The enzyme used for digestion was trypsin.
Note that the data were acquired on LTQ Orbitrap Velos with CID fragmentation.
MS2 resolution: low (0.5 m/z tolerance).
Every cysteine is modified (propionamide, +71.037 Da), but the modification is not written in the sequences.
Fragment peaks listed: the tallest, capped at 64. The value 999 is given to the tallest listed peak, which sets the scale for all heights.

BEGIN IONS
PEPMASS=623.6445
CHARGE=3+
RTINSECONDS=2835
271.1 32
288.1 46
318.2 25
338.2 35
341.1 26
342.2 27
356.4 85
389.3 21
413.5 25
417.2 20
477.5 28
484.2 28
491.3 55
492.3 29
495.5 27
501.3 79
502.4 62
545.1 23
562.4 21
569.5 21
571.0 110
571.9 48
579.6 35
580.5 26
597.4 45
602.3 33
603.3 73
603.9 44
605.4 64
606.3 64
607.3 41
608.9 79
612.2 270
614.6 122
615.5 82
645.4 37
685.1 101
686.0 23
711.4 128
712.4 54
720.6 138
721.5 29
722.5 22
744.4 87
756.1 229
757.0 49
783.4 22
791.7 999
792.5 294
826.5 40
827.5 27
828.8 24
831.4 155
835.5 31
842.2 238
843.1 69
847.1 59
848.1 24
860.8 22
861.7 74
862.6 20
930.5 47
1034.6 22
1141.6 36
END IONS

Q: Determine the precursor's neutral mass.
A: Take the m/z, subtract 1.00728, multiply what remains by 3, and you get 1867.912 Da.

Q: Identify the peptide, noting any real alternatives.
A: WTAAAIDADKDPIYYR - 0.99

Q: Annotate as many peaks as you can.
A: b2 288.1; y2 338.2; y5^2+ 356.4; y9^2+ or b11-18^2+ 571.0; y11^2+ or b13^2+ 685.1; y5 711.4; y5 iso1 712.4; y12^2+ 720.6; y13^2+ 756.1; y14^2+ 791.7; y6 826.5; y6 iso1 827.5; y15^2+ 842.2; b11-17 1141.6

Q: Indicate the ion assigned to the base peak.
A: The ion observed at m/z 791.7 is y14^2+. It represents the last 14 residues (AAAIDADKDPIYYR), charge 2+.